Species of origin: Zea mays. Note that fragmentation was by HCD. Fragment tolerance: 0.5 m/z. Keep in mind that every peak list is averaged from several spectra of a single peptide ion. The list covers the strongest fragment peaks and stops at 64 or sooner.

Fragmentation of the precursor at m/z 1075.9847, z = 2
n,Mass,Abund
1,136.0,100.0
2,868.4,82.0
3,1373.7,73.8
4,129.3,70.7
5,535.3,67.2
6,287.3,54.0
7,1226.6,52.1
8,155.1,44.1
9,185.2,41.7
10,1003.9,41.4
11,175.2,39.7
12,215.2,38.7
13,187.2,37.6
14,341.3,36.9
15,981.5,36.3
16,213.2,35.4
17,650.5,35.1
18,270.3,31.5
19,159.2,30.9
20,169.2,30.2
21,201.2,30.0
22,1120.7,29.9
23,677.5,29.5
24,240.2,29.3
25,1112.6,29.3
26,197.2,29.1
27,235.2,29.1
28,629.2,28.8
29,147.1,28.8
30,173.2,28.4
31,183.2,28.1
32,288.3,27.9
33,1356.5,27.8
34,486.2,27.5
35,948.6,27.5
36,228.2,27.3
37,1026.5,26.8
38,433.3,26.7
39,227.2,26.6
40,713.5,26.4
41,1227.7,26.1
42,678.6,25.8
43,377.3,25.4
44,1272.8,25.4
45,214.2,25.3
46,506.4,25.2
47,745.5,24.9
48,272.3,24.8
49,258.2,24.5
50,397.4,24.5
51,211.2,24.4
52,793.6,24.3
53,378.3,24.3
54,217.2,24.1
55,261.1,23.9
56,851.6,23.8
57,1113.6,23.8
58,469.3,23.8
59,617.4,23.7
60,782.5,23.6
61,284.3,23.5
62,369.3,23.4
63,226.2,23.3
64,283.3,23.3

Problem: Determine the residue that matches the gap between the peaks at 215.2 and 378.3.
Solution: That is a gap of 163.1, so it matches tyrosine (Y) (residue mass 163.1).

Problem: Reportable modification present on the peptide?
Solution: No, none to report.

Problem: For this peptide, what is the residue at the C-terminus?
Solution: K (lysine).

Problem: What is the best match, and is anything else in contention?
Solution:
#1 VDYATDLFNMLSMDGTTEK [99%]

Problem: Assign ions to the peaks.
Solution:
147.1,y1
377.3,y3
535.3,y5
650.5,y6
868.4,y8
981.5,y9
1112.6,y10
1226.6,y11
1373.7,y12
1026.5,y18^2
215.2,b2
378.3,b3
129.3,y1-18
258.2,y2-18
197.2,b2-18
187.2,a2
136.0,imm Y
1113.6,y10 13C
1227.7,y11 13C

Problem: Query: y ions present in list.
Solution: y1, y3, y5, y6, y8, y9, y10, y11, y12 and y18.

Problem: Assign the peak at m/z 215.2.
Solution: Peak m/z 215.2 -> b2: the first 2 residues (VD), charge 1+.

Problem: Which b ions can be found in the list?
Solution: b2 and b3.